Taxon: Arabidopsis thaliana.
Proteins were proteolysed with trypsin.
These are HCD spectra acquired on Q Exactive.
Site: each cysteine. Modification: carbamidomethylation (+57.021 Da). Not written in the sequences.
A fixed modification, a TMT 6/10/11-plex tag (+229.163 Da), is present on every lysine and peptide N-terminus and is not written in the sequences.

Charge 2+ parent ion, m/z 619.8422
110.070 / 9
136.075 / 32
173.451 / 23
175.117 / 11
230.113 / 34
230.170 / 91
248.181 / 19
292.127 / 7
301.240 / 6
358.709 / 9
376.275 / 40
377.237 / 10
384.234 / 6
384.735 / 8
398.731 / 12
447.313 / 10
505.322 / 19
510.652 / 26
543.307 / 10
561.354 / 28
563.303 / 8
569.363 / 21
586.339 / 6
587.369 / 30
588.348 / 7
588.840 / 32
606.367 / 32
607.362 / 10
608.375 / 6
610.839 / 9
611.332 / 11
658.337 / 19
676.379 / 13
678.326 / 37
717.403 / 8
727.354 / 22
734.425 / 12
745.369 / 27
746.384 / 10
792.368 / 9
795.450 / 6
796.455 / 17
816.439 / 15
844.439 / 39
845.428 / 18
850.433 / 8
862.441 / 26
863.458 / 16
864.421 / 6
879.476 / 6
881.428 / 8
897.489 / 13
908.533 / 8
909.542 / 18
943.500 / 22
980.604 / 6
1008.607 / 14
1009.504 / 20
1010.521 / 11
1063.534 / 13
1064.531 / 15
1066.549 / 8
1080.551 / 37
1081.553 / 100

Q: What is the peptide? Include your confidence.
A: FGEDNAK
Match probability: 0.99

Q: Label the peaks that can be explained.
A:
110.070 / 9 ?
136.075 / 32 ?
173.451 / 23 ?
175.117 / 11 ?
230.113 / 34 ?
230.170 / 91 whole tag
248.181 / 19 ?
292.127 / 7 ?
301.240 / 6 ?
358.709 / 9 ?
376.275 / 40 y_1
377.237 / 10 b_1
384.234 / 6 ?
384.735 / 8 ?
398.731 / 12 ?
447.313 / 10 y_2
505.322 / 19 ?
510.652 / 26 ?
543.307 / 10 ?
561.354 / 28 y_3
563.303 / 8 b_3
569.363 / 21 ?
586.339 / 6 ?
587.369 / 30 ?
588.348 / 7 ?
588.840 / 32 ?
606.367 / 32 ?
607.362 / 10 ?
608.375 / 6 ?
610.839 / 9 p-H2O^2+
611.332 / 11 p-NH3^2+
658.337 / 19 ?
676.379 / 13 y_4
678.326 / 37 b_4
717.403 / 8 ?
727.354 / 22 ?
734.425 / 12 ?
745.369 / 27 ?
746.384 / 10 ?
792.368 / 9 b_5
795.450 / 6 ?
796.455 / 17 ?
816.439 / 15 ?
844.439 / 39 y_6-H2O
845.428 / 18 ?
850.433 / 8 ?
862.441 / 26 y_6
863.458 / 16 ?
864.421 / 6 ?
879.476 / 6 ?
881.428 / 8 ?
897.489 / 13 ?
908.533 / 8 ?
909.542 / 18 ?
943.500 / 22 ?
980.604 / 6 ?
1008.607 / 14 ?
1009.504 / 20 ?
1010.521 / 11 ?
1063.534 / 13 ?
1064.531 / 15 ?
1066.549 / 8 ?
1080.551 / 37 ?
1081.553 / 100 ?